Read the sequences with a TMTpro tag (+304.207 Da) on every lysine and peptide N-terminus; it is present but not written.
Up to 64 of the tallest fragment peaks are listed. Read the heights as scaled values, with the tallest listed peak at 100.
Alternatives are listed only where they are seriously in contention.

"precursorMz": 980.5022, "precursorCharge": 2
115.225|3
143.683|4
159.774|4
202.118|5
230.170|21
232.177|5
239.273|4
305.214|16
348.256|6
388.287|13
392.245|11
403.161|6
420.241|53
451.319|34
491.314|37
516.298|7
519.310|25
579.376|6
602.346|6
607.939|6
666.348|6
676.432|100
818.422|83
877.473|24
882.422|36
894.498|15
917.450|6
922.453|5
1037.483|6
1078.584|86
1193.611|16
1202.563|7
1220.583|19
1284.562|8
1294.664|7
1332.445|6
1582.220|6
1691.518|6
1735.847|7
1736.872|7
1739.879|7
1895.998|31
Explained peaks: {"y1 +K": 451.319, "y2 +Q": 579.376, "y3 +P": 676.432, "y4 +W[Dioxidation]": 894.498, "y6 +PS": 1078.584, "y7 +D": 1193.611, "y8 +T": 1294.664, "b1 +D": 420.241, "b2 +V": 519.310, "b3 +M[Oxidation]": 666.348, "b5 +TD": 882.422, "b8 +PSW[Dioxidation]": 1284.562, "y4-NH3": 877.473, "b3-CH4SO": 602.346, "b5-CH4SO": 818.422, "b8-CH4SO": 1220.583, "a1": 392.245, "a2": 491.314, "internal PSW[Dioxidation]": 403.161, "whole tag": 305.214}
Top candidate: DVM[Oxidation]TDPSW[Dioxidation]PQK, probability 0.90
Modifications: oxidation on M3 and dioxidation on W8
Mass error: -0.3 ppm
Bond coverage: 9 of 10
Protein's organism: Mus musculus
Measured neutral mass: 1958.990 Da
Residues the ladder does not order: P6-S7

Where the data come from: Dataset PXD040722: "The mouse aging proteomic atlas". Material from Mus musculus was analysed. The sample was digested using trypsin. Instrument for these spectra: Orbitrap Fusion Lumos.